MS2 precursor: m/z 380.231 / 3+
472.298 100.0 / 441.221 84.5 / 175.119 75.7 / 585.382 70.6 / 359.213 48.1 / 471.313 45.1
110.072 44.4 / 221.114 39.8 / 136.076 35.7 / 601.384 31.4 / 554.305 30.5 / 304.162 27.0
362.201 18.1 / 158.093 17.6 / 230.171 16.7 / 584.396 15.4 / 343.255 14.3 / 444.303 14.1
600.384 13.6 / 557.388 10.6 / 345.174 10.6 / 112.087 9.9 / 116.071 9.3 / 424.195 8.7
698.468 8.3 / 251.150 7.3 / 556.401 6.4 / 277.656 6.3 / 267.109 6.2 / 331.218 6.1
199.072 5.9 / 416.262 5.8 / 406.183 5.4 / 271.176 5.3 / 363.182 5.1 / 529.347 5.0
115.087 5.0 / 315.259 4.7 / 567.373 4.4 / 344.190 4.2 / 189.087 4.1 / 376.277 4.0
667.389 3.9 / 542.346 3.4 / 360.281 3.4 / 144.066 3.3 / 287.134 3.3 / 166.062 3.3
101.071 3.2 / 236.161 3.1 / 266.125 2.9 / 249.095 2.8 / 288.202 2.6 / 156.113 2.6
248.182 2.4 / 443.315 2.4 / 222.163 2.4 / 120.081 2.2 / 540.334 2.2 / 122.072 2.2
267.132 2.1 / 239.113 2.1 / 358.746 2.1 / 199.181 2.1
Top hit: (tmt)-ELLIHER
P(correct): 0.60
Next best: (tmt)-LELLHER (0.40)
Interpreted peaks, taking the likeliest candidate:
110.072 imm(H)
112.087 imm(R-NH3)
158.093 y1-NH3
175.119 y1
221.114 y3^2
230.171 whole tag
239.113 int HE-CO
251.150 int IH
267.109 int HE
277.656 y4^2
287.134 y2-NH3
304.162 y2
331.218 a1
359.213 b1
424.195 y3-NH3
441.221 y3
444.303 a2
472.298 b2
554.305 y4
557.388 a3
567.373 b3-H2O
585.382 b3
667.389 y5
698.468 b4

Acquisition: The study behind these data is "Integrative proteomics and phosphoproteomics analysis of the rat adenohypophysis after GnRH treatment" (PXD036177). The sample is from Rattus norvegicus. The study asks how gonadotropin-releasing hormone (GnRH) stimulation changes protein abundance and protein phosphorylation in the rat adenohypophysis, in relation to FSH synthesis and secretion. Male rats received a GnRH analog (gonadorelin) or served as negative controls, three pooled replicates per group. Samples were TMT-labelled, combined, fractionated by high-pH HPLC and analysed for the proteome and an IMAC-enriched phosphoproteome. The sample: material: adenohypophysis; multiplexed conditions: negative control and GnRH (gonadorelin) treated. The proteins had been digested by trypsin. Run on Q Exactive HF, fragmented with HCD.